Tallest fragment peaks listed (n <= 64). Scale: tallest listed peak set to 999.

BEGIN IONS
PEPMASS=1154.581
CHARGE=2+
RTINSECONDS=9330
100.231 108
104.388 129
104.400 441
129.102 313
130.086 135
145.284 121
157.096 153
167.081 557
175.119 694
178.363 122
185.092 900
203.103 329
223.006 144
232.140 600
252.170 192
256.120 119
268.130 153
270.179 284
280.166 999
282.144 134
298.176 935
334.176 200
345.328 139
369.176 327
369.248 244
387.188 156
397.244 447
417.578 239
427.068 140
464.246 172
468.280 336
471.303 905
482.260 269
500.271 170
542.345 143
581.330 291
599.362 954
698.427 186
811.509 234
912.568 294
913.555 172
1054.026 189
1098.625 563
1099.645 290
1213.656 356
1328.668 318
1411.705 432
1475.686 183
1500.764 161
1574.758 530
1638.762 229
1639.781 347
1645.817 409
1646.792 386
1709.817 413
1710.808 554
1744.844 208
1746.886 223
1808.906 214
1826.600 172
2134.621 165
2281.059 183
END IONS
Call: TTPSIVAYM[Oxidation]DDGETLVGAPAKR (0.99)
Mods: oxidation on M9
Chemical formula: C99H162N26O35S
Calculated mass: 2307.1417 Da
Matched intensity: 63%
Backbone bonds with an ion: 14 of 21
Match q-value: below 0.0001
Order not shown by the fragments: P3-S4, V6-A7, Y8-M9, G12-E13, P19-K21
Assignments: 129.10 is int(VG-CO), 157.10 is int(VG), 175.12 is y_1, 185.09 is b_2-H2O, 203.10 is b_2, 270.18 is int(LVG), 280.17 is int(PSI-H2O), 282.14 is b_3-H2O, 298.18 is int(PSI), 334.18 is int(VAY), 369.18 is b_4-H2O, 387.19 is b_4, 397.24 is int(PSIV), 468.28 is int(PSIVA), 471.30 is y_4, 482.26 is b_5-H2O, 500.27 is b_5, 542.35 is y_5, 581.33 is b_6-H2O, 599.36 is y_6, 698.43 is y_7, 811.51 is y_8, 912.57 is y_9, 1098.63 is y_11, 1213.66 is y_12, 1328.67 is y_13, 1638.76 is y_15, 1645.82 is y_16-CH4SO, 1709.82 is b_16, 1710.81 is b_16 isotope, 1808.91 is y_17

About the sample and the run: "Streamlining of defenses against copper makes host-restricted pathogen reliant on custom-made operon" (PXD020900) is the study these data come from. This one is from Bordetella bronchiseptica. The study examines how Bordetella species cope with copper excess. Bacteria grown in Stainer-Scholte medium with or without 2 mM CuSO4 were analysed by shotgun proteomics of soluble and insoluble fractions to find copper-induced proteins. The sample: material: cells; medium: Stainer-Scholte medium. Digestion: trypsin. The measurements were made on Q Exactive.